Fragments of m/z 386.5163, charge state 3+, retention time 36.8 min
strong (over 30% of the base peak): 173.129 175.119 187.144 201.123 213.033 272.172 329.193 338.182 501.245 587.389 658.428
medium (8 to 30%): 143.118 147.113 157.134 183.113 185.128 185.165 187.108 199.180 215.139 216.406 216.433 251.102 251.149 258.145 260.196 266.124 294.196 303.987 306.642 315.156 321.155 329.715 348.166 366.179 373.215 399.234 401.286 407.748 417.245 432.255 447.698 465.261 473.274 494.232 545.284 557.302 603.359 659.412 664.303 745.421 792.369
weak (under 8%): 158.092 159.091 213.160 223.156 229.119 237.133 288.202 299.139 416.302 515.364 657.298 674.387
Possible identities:
- DLHQYYYR: 0.99
Modified residues: none; Molecular formula: C54H72N14O15; Precursor error: -2.7 ppm; Explained intensity: 28%; Bonds covered: 6 of 7; Order not fixed by the main ion series: D1-L2
Assigned peaks:
338.182 y2
175.119 y1
201.123 a2
501.245 y3
366.179 b3
792.369 y5
494.232 b4
664.303 y4
321.155 y2-NH3
348.166 b3-H2O
657.298 b5
229.119 b2
158.092 y1-NH3

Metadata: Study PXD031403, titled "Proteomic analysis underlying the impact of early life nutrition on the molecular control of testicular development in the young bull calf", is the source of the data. The sample is from Bos taurus. Sample conditions: material: testes parenchyma. The proteins underwent trypsin digestion. Acquired on Q Exactive with HCD.